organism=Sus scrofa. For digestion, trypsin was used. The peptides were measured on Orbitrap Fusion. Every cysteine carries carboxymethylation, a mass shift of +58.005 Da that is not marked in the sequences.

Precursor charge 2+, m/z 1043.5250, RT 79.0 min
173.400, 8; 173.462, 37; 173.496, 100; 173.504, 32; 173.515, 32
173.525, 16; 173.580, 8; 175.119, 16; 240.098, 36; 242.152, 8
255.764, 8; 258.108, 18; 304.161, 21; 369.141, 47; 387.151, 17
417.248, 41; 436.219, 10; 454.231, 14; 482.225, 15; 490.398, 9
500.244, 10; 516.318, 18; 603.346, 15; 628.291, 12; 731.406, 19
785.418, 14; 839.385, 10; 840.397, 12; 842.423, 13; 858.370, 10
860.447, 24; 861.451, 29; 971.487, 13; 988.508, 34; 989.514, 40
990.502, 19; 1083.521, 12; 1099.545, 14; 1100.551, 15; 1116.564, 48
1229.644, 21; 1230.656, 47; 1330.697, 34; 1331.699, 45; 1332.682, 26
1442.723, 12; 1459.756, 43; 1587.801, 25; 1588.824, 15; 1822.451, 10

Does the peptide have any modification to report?
No modifications to list.

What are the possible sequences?
  EQELQQTLQQEQSVLER [confident]

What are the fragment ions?
- y9, 1116.56
- b3-H2O, 369.14
- y11 13C, 1331.70
- y3, 417.25
- y8 13C, 989.51
- b2-H2O, 240.10
- y11, 1330.70
- y8, 988.51
- y7, 860.45
- y2, 304.16
- y10, 1229.64
- y6, 731.41
- b2, 258.11
- y4, 516.32
- b3, 387.15
- y1, 175.12
- b4-H2O, 482.23
- y9-NH3 13C, 1100.55
- y5, 603.35
- y9-NH3, 1099.55
- y8-NH3, 971.49
- b5, 628.29
- b7-H2O, 839.39
- LQ internal, 242.15

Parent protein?
Plectin (A0A8D0NHE9), residues 2824 to 2840 (not unique: other genes encoding it, 23).